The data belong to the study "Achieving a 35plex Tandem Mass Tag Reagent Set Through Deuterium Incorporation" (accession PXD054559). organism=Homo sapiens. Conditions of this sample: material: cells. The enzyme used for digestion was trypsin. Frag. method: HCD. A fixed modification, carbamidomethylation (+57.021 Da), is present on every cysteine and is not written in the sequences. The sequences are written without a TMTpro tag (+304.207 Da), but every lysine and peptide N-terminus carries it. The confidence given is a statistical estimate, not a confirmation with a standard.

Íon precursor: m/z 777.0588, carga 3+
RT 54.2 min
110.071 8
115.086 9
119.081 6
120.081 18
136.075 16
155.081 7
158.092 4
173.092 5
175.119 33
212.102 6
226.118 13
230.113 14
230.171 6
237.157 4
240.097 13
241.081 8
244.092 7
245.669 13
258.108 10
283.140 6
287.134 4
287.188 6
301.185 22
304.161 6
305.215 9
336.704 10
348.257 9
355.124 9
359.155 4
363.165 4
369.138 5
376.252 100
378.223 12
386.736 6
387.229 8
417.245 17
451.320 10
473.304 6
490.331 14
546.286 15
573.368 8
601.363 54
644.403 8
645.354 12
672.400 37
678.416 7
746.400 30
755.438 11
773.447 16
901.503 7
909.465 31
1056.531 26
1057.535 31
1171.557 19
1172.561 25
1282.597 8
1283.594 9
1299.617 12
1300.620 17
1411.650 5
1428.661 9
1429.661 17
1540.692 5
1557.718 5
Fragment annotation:
mz,ion
175.119,y1 +R
304.161,y2 +E
417.245,y3 +L
546.286,y4 +E
645.354,y5 +V
746.400,y6 +T
909.465,y7 +Y
1056.531,y8 +F
1171.557,y9 +D
1299.617,y10 +Q
1428.661,y11 +E
376.252,b1 +A
473.304,b2 +P
601.363,b3 +Q
672.400,b4 +A
773.447,b5 +T
901.503,b6 +Q
158.092,y1-NH3
287.134,y2-NH3
1282.597,y10-NH3
755.438,b5-H2O
348.257,a1
573.368,a3
644.403,a4
155.081,internal AT-H2O
173.092,internal AT
212.102,internal TQ-H2O
226.118,internal PQ
230.113,internal TQ
240.097,internal QE-H2O
244.092,internal QD
258.108,internal QE
359.155,internal TQE
120.081,Imm-F
136.075,Imm-Y
305.215,whole tag
1057.535,y8 13C
1172.561,y9 13C
1283.594,y10-NH3 13C
1300.620,y10 13C
Possible sequences:
1. APQATQEQDFYTVELER [almost certain]
Modifications: only the fixed ones | Chemical formula: C96[13C]7H158N24[15N]2O35 | Theoretical neutral mass: 2328.1558 Da | Share of listed intensity explained: 77% | Backbone bonds with an ion: 16 of 16 | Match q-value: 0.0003 | Protein: Membrane-associated guanylate kinase, WW and PDZ domain-containing protein 1 (MAGI1, Q96QZ7) | Species: Homo sapiens | Precursor neutral mass: 2328.155 Da